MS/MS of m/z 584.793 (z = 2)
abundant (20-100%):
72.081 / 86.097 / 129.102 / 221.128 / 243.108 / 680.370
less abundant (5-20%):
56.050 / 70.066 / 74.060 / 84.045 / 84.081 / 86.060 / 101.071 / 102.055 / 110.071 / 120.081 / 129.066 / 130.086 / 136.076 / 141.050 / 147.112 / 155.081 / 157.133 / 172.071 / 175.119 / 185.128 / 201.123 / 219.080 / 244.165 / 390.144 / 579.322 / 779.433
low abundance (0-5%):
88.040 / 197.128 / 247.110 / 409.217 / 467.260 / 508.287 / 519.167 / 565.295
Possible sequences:
1. [Carbamyl]-GAAM[Oxidation]VTAVAYR (85%)
2. something else (15%)
Elemental formula: C49H81N15O16S; Explained intensity: 28%; Bond coverage: 8 of 10; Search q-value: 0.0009
Assignments: {"imm. V": 72.081, "imm. T": 74.060, "imm. Y": 136.076, "b2+": 172.071, "y1+": 175.119, "b3+": 243.108, "b4+": 390.144, "y3+": 409.217, "y4+": 508.287, "y5+": 579.322, "y6+": 680.370, "y7+": 779.433}

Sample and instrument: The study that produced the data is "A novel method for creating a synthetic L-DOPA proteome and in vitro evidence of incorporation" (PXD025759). The sample comes from Homo sapiens. Sample details: strain: SH-SY5Y; material: cell lysate tryptic digest (pooled, untreated cells); treatment: tyrosinase conversion; dose: tyrosinase:peptide 2:1. Protease for the digest: trypsin. Analysis was carried out on Q Exactive.